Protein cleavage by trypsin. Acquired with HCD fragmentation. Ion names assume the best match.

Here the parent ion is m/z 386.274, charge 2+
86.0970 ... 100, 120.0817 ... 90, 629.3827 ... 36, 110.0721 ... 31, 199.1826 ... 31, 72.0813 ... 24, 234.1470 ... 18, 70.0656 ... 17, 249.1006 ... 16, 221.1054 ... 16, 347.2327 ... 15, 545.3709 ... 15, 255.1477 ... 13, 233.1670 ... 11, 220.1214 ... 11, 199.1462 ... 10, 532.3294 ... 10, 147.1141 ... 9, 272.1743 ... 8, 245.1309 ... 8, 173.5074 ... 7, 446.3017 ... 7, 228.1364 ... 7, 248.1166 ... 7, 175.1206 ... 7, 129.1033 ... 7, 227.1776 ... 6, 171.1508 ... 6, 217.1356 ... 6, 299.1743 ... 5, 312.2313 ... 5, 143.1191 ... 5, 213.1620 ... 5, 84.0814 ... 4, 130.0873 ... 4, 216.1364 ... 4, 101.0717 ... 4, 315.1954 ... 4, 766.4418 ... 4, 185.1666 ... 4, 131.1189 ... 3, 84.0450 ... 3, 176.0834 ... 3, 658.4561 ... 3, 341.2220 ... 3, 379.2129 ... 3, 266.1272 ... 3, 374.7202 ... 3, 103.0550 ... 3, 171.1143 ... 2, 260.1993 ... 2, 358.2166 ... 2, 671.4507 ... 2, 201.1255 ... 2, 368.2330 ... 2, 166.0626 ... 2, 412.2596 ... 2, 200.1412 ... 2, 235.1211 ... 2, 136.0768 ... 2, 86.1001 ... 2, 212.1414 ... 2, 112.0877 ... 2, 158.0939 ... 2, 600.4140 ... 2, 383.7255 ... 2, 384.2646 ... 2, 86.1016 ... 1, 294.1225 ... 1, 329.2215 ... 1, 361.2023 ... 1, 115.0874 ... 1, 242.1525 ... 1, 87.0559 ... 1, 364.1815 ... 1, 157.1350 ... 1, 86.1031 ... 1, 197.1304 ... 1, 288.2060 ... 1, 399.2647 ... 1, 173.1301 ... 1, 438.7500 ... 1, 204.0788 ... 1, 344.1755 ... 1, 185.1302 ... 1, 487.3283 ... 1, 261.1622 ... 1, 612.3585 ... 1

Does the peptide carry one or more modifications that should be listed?
None to report.

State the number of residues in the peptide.
Its length is 7 residues.

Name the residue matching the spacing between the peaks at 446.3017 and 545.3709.
Observed difference: 99.0692. Matching residue: valine (V). Residue mass: 99.0684.

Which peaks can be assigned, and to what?
y1: 147.1141
y2: 234.1470
y3: 347.2327
y4: 446.3017
y5: 545.3709
y6: 658.4561
b2: 227.1776
y1-H2O: 129.1033
y1-NH3: 130.0873
y2-H2O: 216.1364
y3-H2O: 329.2215
a2: 199.1826
internal-IVV: 312.2313
internal-VVLS: 399.2647
immonium V: 72.0813
immonium K-NH3: 84.0814
immonium L/I: 86.0970

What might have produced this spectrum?
LIVVLSK - confident

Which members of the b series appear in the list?
b2.

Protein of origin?
E3 ubiquitin-protein ligase RSP5 (RSP5, P39940), residues 131 to 137.

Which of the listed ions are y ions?
y1, y2, y3, y4, y5 and y6.

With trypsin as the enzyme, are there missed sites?
There are none.